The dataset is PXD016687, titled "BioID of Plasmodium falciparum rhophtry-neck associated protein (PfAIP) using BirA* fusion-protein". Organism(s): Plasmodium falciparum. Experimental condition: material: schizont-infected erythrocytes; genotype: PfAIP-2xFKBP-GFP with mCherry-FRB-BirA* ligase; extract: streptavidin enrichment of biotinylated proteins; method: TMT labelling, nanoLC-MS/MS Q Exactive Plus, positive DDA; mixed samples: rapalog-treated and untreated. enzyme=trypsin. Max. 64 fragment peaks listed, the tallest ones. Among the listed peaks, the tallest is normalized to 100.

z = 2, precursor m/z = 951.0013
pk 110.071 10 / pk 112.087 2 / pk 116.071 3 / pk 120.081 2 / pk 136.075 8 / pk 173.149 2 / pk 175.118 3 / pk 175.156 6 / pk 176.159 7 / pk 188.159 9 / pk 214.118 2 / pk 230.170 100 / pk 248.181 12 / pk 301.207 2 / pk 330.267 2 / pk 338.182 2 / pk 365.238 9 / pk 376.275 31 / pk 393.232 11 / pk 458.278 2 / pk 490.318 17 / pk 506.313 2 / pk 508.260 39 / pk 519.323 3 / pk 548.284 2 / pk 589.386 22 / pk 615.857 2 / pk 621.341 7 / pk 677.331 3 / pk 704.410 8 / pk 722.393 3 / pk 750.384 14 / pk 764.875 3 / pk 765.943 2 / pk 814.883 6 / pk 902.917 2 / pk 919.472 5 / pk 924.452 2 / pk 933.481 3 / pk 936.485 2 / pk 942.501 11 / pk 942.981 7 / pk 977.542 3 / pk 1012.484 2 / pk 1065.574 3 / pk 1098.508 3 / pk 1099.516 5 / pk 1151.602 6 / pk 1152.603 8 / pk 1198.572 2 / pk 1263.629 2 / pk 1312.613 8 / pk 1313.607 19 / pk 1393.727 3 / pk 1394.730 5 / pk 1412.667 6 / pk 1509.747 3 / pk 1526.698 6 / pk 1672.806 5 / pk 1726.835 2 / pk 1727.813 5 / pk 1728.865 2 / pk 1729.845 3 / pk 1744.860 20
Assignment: (+229.16)-YDLESSSSVDVNK(+229.16)
P(correct): 99%
Mods: a TMT 6/10/11-plex tag on the N-terminus and a TMT 6/10/11-plex tag on K13 | Chemical formula: C76[13C]8H135N17[15N]2O30 | Precursor error: +2.6 ppm | Bond coverage: 10 of 12 | Protein: Dicarboxylate/tricarboxylate carrier (PF3D7_0823900, Q8IB73) | Location: 8-20 | Taxon: Plasmodium falciparum | Observed mass: 1899.988 Da
Ions assigned: [(136.075, "imm Y"), (230.170, "intact tag"), (365.238, "a1"), (376.275, "y1"), (393.232, "b1"), (490.318, "y2"), (508.260, "b2"), (589.386, "y3"), (621.341, "b3"), (704.410, "y4"), (722.393, "a4"), (750.384, "b4"), (924.452, "b6"), (977.542, "y7"), (1098.508, "b8"), (1151.602, "y9"), (1152.603, "y9 isotope"), (1263.629, "y10-NH3"), (1312.613, "b10"), (1393.727, "y11")]